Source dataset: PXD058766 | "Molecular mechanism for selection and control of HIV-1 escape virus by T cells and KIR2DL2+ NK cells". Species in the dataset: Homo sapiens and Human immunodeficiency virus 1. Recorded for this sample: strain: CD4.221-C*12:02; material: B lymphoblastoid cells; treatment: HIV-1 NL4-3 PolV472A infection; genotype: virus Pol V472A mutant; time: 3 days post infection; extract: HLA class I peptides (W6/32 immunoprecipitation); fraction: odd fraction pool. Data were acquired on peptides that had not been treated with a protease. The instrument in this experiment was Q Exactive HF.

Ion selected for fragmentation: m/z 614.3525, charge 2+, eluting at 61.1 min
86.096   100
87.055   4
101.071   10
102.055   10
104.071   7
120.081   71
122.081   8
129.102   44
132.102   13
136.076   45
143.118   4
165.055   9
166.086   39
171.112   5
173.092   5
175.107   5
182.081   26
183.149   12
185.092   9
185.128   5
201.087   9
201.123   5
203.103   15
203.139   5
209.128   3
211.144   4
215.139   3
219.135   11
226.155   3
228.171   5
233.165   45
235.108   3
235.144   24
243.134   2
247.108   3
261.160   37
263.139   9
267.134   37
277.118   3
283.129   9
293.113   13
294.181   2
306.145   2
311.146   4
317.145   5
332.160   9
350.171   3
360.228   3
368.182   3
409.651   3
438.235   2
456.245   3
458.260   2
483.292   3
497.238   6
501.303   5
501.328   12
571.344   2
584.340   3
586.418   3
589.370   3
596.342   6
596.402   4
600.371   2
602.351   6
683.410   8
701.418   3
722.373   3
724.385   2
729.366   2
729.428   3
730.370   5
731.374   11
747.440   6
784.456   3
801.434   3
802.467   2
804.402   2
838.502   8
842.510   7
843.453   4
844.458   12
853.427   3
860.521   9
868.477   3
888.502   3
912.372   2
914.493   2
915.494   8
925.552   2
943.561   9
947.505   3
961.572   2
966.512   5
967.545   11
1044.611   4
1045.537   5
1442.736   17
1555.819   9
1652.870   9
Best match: FLVKTGTITTF, 0.99
Modified residues: none; Monoisotopic mass: 1226.6911 Da; Backbone bonds with an ion: 7 of 10; Protein: Elongation factor 2 (EEF2, P13639); Species: Homo sapiens; Order taken from the database: F1-L2, K4-T5, G6-T7
What each peak is: y1 166.086, y2 267.134, y3 368.182, y8 868.477, y9 967.545, b2 261.160, b3 360.228, b5 589.370, b7 747.440, b8 860.521, b9 961.572, y3-H2O 350.171, y7-H2O 722.373, b7-H2O 729.428, b8-H2O 842.510, b9-H2O 943.561, b10-H2O 1044.611, a2 233.165, int(TT-CO) 175.107, int(TT-H2O) 185.092, int(TT) 203.103, int(TI) 215.139, int(VK) 228.171, Imm-L/I 86.096, Imm-F 120.081